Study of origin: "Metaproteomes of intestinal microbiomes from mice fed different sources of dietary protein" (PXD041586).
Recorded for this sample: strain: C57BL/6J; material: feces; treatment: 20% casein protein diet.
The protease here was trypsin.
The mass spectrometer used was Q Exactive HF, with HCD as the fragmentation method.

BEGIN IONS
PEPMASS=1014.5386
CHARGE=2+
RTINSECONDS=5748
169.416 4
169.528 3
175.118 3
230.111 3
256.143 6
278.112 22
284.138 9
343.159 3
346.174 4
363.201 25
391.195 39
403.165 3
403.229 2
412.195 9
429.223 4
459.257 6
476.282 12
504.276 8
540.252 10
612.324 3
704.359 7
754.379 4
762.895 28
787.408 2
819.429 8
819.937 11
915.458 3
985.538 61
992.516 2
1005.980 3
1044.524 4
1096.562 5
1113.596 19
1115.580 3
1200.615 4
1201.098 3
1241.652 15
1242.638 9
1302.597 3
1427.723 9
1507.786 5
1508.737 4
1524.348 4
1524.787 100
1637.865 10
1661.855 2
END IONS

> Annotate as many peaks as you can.
175.118 → y1
256.143 → int. PW-CO
278.112 → b3
284.138 → int. PW
363.201 → a4
391.195 → b4
412.195 → int. PWQ
476.282 → a5
504.276 → b5
540.252 → int. PWQQ
612.324 → y11-H2O^2+
704.359 → y6
754.379 → y13-NH3^2+
762.895 → y13^2+
787.408 → b7
819.429 → y14^2+
819.937 → y14^2+ isotope
915.458 → b8
985.538 → y9
1096.562 → y10-NH3
1113.596 → y10
1241.652 → y11
1427.723 → y12
1524.787 → y13
1637.865 → y14

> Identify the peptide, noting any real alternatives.
GGYILPWQQPALNTNLSR - secure

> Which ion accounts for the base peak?
The ion observed at m/z 1524.787 is y13. It represents the last 13 residues (PWQQPALNTNLSR), charge 1+.

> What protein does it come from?
Sucrase-isomaltase, intestinal (Mgam, A0A571BF69, Mus musculus), residues 1686 to 1703.